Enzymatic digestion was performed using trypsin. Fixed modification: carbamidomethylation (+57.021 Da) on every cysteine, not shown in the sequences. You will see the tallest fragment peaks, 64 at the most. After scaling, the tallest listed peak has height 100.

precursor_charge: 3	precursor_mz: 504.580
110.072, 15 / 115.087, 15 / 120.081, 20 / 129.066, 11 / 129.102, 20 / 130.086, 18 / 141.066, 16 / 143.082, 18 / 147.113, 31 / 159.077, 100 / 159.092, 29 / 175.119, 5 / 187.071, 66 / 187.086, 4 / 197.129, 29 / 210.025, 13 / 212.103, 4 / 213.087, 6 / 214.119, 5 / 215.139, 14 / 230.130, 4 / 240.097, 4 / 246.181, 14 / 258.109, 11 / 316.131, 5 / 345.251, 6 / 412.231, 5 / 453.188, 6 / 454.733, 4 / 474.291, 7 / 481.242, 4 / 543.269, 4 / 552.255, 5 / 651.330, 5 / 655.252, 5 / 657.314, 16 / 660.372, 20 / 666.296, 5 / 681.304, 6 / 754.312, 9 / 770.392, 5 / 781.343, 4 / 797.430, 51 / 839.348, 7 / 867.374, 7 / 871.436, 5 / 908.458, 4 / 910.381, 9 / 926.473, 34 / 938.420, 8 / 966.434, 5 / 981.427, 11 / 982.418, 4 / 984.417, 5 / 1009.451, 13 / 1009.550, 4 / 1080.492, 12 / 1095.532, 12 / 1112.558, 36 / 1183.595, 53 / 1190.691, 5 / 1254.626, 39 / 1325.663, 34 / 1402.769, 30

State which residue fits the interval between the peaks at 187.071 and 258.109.
A residue mass of 71.037, that of alanine (A), matches the observed gap of 71.038.

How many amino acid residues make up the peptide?
Peptide length = 13 residues.

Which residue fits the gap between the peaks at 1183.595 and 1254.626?
The gap is 71.031, which matches alanine (A), residue mass 71.037.

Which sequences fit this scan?
DAAAAWEHWEVVK
Posterior probability: 0.99
Not ruled out: none

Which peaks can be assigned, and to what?
Imm-H: 110.07
internal AA-CO: 115.09
y1-H2O: 129.10
y1-NH3: 130.09
internal AA: 143.08
y1: 147.11
a2: 159.08
Imm-W: 159.09
b2: 187.07
internal AAA: 214.12
b3-H2O: 240.10
y2: 246.18
b3: 258.11
internal WE: 316.13
y3: 345.25
internal WEH: 453.19
y7-H2O++: 454.73
y4: 474.29
internal HWEV: 552.26
y5: 660.37
y6: 797.43
y7-H2O: 908.46
y7: 926.47
y8-NH3: 1095.53
y8: 1112.56
y9: 1183.60
y10: 1254.63
y11: 1325.66